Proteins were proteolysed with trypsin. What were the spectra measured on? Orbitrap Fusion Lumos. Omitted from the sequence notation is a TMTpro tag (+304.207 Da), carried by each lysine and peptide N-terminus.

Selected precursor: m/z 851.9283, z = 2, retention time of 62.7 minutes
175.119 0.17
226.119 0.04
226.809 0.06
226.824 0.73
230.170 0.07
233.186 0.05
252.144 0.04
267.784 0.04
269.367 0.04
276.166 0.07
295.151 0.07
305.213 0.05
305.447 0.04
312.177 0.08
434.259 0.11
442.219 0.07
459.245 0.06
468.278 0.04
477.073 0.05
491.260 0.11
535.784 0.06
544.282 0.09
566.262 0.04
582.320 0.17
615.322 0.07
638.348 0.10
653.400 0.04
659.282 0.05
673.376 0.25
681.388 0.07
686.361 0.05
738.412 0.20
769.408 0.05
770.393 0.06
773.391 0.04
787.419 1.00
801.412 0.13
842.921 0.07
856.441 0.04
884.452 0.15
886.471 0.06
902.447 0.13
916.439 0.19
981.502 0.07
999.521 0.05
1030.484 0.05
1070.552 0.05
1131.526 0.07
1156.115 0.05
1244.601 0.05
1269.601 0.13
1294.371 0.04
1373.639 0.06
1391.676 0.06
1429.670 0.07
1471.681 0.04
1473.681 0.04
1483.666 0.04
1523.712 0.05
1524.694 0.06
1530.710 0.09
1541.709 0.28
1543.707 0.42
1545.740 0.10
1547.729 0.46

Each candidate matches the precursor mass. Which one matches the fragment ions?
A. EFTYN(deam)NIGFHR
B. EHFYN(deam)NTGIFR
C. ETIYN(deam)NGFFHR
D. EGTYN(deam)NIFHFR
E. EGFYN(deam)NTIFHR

Candidate E: EGFYN(deam)NTIFHR. Matched ions (b and y): 7 for A, 3 for B, 7 for C, 5 for D and 15 for E.

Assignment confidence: almost certain
Ion assignments: 787.42: y6, 673.38: y5, 916.44: b5, 175.12: y1, 902.45: y7, 801.41: b4, 1269.60: y10, 434.26: b1, 638.35: b3, 312.18: y2, 295.15: y2-NH3, 442.22: y3-NH3, 842.92: precursor-H2O²⁺, 1131.53: b7, 770.39: y6-NH3, 1391.68: b9, 459.25: y3, 1030.48: b6, 1244.60: b8, 305.21: tag ion, 769.41: y6-H2O